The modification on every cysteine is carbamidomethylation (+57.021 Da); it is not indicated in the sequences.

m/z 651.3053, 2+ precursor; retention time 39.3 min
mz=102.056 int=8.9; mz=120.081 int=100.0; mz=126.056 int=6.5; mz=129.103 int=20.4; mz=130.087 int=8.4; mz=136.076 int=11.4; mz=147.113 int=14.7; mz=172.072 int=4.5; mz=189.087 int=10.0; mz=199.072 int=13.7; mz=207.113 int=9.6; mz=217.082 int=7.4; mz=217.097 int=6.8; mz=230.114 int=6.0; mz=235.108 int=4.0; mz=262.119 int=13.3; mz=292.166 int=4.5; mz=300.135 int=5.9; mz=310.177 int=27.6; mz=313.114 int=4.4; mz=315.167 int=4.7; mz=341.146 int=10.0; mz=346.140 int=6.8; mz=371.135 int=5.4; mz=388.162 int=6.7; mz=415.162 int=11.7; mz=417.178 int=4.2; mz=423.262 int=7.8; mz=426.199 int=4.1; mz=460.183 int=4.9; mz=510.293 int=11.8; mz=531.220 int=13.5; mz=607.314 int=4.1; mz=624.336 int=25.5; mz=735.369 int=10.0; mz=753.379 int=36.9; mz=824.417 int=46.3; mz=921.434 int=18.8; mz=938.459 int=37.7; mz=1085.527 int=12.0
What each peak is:
| m/z | ion |
|---|---|
| 147.113 | y1 +K |
| 310.177 | y2 +Y |
| 423.262 | y3 +L |
| 510.293 | y4 +S |
| 624.336 | y5 +N |
| 753.379 | y6 +E |
| 824.417 | y7 +A |
| 938.459 | y8 +N |
| 1085.527 | y9 +F |
| 217.082 | b2 +ES |
| 129.103 | y1-H2O |
| 130.087 | y1-NH3 |
| 292.166 | y2-H2O |
| 607.314 | y5-NH3 |
| 735.369 | y6-H2O |
| 921.434 | y8-NH3 |
| 199.072 | b2-H2O |
| 346.140 | b3-H2O |
| 460.183 | b4-H2O |
| 531.220 | b5-H2O |
| 102.056 | a1 |
| 189.087 | a2 |
| 207.113 | internal-SF-CO |
| 217.097 | internal-SF-H2O |
| 235.108 | internal-SF |
| 262.119 | internal-FN |
| 315.167 | internal-NSL |
| 120.081 | imm. F |
| 136.076 | imm. Y |
Sequence: ESFNAENSLYK - 99%
Mods: none
Molecular formula: C57H84N14O21
Monoisotopic mass: 1300.5935 Da
Matched intensity: 88%
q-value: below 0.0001
Neutral mass: 1300.596 Da
Order taken from the database: E1-S2

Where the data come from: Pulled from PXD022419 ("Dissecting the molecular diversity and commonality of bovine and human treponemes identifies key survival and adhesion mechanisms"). Experimental condition: organism: Treponema phagedenis; material: cell pellet. Protease: trypsin. Mass spectrometer: Q Exactive.